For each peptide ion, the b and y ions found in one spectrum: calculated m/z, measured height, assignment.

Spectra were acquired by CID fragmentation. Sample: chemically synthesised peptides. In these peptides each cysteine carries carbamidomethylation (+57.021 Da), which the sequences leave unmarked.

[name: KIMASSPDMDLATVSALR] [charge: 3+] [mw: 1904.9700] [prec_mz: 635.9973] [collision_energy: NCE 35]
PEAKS
187.117 <2> b3²⁺
242.186 <5> b2
266.152 <2> b5²⁺
273.174 <1> y5²⁺
288.203 <20> y2
309.668 <2> b6²⁺
358.194 <7> b7²⁺
359.216 <41> y7²⁺
359.240 <41> y3
373.227 <5> b3
444.264 <15> b4
446.272 <80> y4
473.272 <3> y9²⁺
481.228 <6> b9²⁺
531.296 <31> b5
538.741 <23> b10²⁺
538.792 <23> y10²⁺
545.341 <91> y5
595.283 <45> b11²⁺
596.306 <45> y11²⁺
618.328 <100> b6
630.802 <7> b12²⁺
644.832 <7> y12²⁺
646.388 <59> y6
681.326 <40> b13²⁺
688.348 <23> y13²⁺
715.381 <10> b7
717.425 <56> y7
730.860 <65> b14²⁺
731.864 <30> y14²⁺
767.383 <23> y15²⁺
774.376 <50> b15²⁺
809.894 <21> b16²⁺
830.408 <21> b8
830.509 <21> y8
832.903 <25> y16²⁺
866.436 <23> b17²⁺
889.445 <65> y17²⁺
945.536 <7> y9
961.448 <6> b9
1076.475 <17> b10
1076.577 <17> y10
1189.559 <4> b11
1191.604 <2> y11
1260.596 <1> b12
1361.644 <1> b13

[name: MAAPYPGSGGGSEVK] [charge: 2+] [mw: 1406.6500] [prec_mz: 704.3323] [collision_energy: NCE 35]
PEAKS
203.085 <1> b2
246.181 <2> y2
274.122 <9> b3
317.164 <1> y7²⁺
371.175 <1> b4
375.224 <1> y3
389.190 <1> y9²⁺
437.717 <7> y10²⁺
462.256 <1> y4
519.249 <3> y11²⁺
519.277 <3> y5
534.238 <17> b5
567.775 <100> y12²⁺
576.299 <1> y6
603.293 <58> y13²⁺
631.291 <1> b6
633.320 <3> y7
638.812 <3> y14²⁺
688.312 <1> b7
720.352 <1> y8
775.344 <2> b8
777.374 <2> y9
832.366 <1> b9
874.427 <66> y10
889.387 <1> b10
946.409 <1> b11
1033.441 <1> b12
1037.490 <4> y11
1134.543 <43> y12
1162.483 <2> b13
1205.580 <3> y13
1261.552 <3> b14
1276.617 <1> y14

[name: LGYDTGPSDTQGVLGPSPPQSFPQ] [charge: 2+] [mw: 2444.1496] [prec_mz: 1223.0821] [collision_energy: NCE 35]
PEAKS
391.198 <3> y3
449.203 <1> b4
478.230 <1> y4
550.251 <1> b5
606.288 <1> y5
607.272 <1> b6
703.341 <1> y6
704.325 <1> b7
791.357 <1> b8
800.394 <41> y7
887.426 <1> y8
906.384 <3> b9
984.479 <36> y9
1007.432 <2> b10
1041.500 <100> y10
1135.490 <9> b11
1154.584 <51> y11
1192.512 <4> b12
1253.652 <2> y12
1291.580 <38> b13
1310.674 <10> y13
1404.664 <77> b14
1438.733 <3> y14
1461.686 <29> b15
1539.780 <2> y15
1558.738 <1> b16
1645.770 <31> b17
1654.807 <1> y16
1742.823 <1> b18
1838.892 <3> y18
1839.876 <1> b19
1895.913 <2> y19
1967.935 <5> b20
1996.961 <1> y20

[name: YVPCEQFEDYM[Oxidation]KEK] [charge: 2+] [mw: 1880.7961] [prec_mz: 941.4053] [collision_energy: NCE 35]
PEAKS
263.139 <1> b2
276.155 <1> y2
360.192 <1> b3
404.250 <1> y3
520.222 <1> b4
551.286 <1> y4
553.247 <1> y8²⁺
617.276 <1> y9²⁺
649.265 <1> b5
681.798 <1> y10²⁺
714.349 <6> y5
761.813 <1> y11²⁺
777.324 <2> b6
810.339 <100> y12²⁺
829.376 <2> y6
859.874 <1> y13²⁺
868.353 <1> b13²⁺
924.392 <5> b7
958.419 <2> y7
1053.435 <1> b8
1105.487 <2> y8
1168.462 <2> b9
1233.546 <1> y9
1331.525 <1> b10
1362.588 <1> y10
1478.560 <1> b11
1522.619 <1> y11
1619.672 <3> y12
1735.698 <1> b13

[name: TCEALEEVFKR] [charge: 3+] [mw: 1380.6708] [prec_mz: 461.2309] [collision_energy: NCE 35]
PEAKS
152.111 <1> y2²⁺
175.119 <5> y1
225.645 <1> y3²⁺
262.086 <50> b2
275.179 <10> y4²⁺
303.214 <10> y2
391.128 <11> b3
450.282 <26> y3
460.764 <1> y7²⁺
462.165 <1> b4
549.351 <10> y4
575.249 <5> b5
604.287 <1> b10²⁺
640.819 <100> y10²⁺
678.393 <16> y5
704.292 <5> b6
807.436 <8> y6
833.335 <5> b7
920.520 <2> y7
932.403 <1> b8
991.557 <1> y8
1079.471 <1> b9

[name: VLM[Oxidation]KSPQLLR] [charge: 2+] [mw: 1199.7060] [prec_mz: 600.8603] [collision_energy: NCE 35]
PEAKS
175.119 <4> y1
213.160 <5> b2
288.165 <4> b5²⁺
288.203 <4> y2
357.219 <1> y6²⁺
360.195 <20> b3
401.287 <4> y3
421.266 <3> y7²⁺
457.262 <1> b8²⁺
488.290 <13> b4
494.784 <98> y8²⁺
529.346 <2> y4
551.326 <35> y9²⁺
575.322 <17> b5
626.398 <64> y5
672.375 <1> b6
713.430 <100> y6
800.433 <2> b7
841.525 <44> y7
913.518 <2> b8
988.561 <9> y8
1026.602 <10> b9

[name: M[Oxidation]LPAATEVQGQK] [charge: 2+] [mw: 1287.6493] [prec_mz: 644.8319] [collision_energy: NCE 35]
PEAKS
261.127 <19> b2
275.171 <1> y2
332.193 <3> y3
358.180 <1> b3
429.217 <3> b4
460.251 <3> y4
466.246 <1> y9²⁺
500.254 <7> b5
514.772 <70> y10²⁺
559.320 <4> y5
571.314 <1> y11²⁺
601.301 <3> b6
688.362 <4> y6
730.344 <2> b7
789.410 <12> y7
829.412 <3> b8
860.447 <8> y8
931.484 <3> y9
957.471 <3> b9
1014.492 <1> b10
1028.537 <100> y10
1141.621 <1> y11
1142.551 <2> b11

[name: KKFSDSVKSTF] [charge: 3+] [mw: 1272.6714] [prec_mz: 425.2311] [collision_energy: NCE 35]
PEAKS
129.102 <6> b2²⁺
166.086 <57> y1
246.152 <1> b4²⁺
257.197 <1> b2
267.134 <5> y2
291.168 <6> y5²⁺
303.666 <26> b5²⁺
334.684 <9> y6²⁺
347.182 <6> b6²⁺
354.166 <4> y3
392.198 <3> y7²⁺
396.716 <17> b7²⁺
404.266 <100> b3
460.764 <6> b8²⁺
482.261 <62> y4
491.298 <3> b4
504.280 <4> b9²⁺
509.248 <7> y9²⁺
554.803 <85> b10²⁺
573.295 <42> y10²⁺
581.329 <25> y5
606.325 <5> b5
668.361 <35> y6
693.357 <2> b6
783.388 <1> y7
792.425 <3> b7
870.420 <1> y8
920.520 <1> b8
1017.489 <1> y9

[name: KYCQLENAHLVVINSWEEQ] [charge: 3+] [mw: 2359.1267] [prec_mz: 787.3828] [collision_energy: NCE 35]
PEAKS
276.119 <12> y2
292.166 <1> b2
347.173 <3> b5²⁺
405.162 <8> y3
452.196 <1> b3
468.716 <1> b7²⁺
504.234 <1> b8²⁺
580.255 <2> b4
591.241 <18> y4
629.306 <12> b10²⁺
677.344 <4> y11²⁺
678.273 <14> y5
678.840 <61> b11²⁺
693.339 <4> b5
728.374 <100> b12²⁺
769.884 <30> y13²⁺
792.316 <2> y6
822.381 <6> b6
834.405 <4> y14²⁺
841.938 <65> b14²⁺
885.454 <52> b15²⁺
890.947 <2> y15²⁺
905.400 <20> y7
936.424 <3> b7
954.976 <1> y16²⁺
1004.468 <11> y8
1007.461 <4> b8
1034.991 <19> y17²⁺
1103.537 <2> y9
1116.523 <5> y18²⁺
1144.520 <2> b9
1216.621 <2> y10
1257.604 <1> b10
1353.680 <1> y11
1356.673 <1> b11
1424.717 <1> y12
1455.741 <1> b12
1568.825 <1> b13
1667.802 <1> y14
1769.900 <1> b15

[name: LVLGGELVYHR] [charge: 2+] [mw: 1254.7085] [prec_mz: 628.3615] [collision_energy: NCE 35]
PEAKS
175.119 <1> y1
213.160 <7> b2
312.178 <5> y2
326.244 <2> b3
344.200 <1> y5²⁺
383.265 <1> b4
408.722 <1> y6²⁺
437.233 <1> y7²⁺
440.287 <1> b5
465.743 <12> y8²⁺
475.241 <28> y3
522.285 <100> y9²⁺
541.306 <2> b10²⁺
569.329 <6> b6
571.819 <8> y10²⁺
574.310 <15> y4
682.413 <6> b7
687.394 <14> y5
781.482 <7> b8
816.436 <5> y6
873.458 <11> y7
930.479 <31> y8
944.545 <3> b9
1043.563 <28> y9
1081.604 <6> b10
1142.632 <1> y10

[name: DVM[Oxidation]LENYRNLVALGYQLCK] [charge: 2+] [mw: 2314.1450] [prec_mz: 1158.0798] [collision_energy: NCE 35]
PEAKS
362.138 <1> b3
420.228 <9> y3
475.222 <1> b4
526.284 <1> y9²⁺
548.286 <8> y4
576.261 <1> b9²⁺
604.265 <2> b5
632.803 <5> b10²⁺
639.847 <2> y11²⁺
682.337 <1> b11²⁺
711.349 <12> y5
717.856 <6> b12²⁺
717.898 <6> y12²⁺
718.308 <6> b6
768.371 <86> y6
774.398 <2> b13²⁺
799.430 <5> y13²⁺
802.909 <6> b14²⁺
856.451 <25> y14²⁺
881.371 <43> b7
881.455 <43> y7
884.440 <1> b15²⁺
920.972 <5> y15²⁺
948.470 <3> b16²⁺
952.492 <100> y8
977.514 <11> y16²⁺
1005.012 <6> b17²⁺
1037.472 <7> b8
1051.032 <10> y17²⁺
1051.560 <24> y9
1085.027 <6> b18²⁺
1100.566 <66> y18²⁺
1151.515 <1> b9
1164.645 <3> y10
1264.599 <18> b10
1278.688 <11> y11
1363.667 <89> b11
1434.705 <53> b12
1434.789 <53> y12
1547.789 <99> b13
1597.852 <10> y13
1604.810 <16> b14
1711.895 <13> y14
1767.873 <20> b15
1840.937 <5> y15
1895.932 <13> b16
1954.021 <1> y16

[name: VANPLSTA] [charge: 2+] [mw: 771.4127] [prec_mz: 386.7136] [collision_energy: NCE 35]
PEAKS
171.113 <29> b2
191.103 <2> y2
278.135 <12> y3
285.156 <12> b3
391.219 <1> y4
488.271 <29> y5
495.293 <6> b5
582.325 <2> b6
602.314 <100> y6
673.352 <28> y7
683.372 <2> b7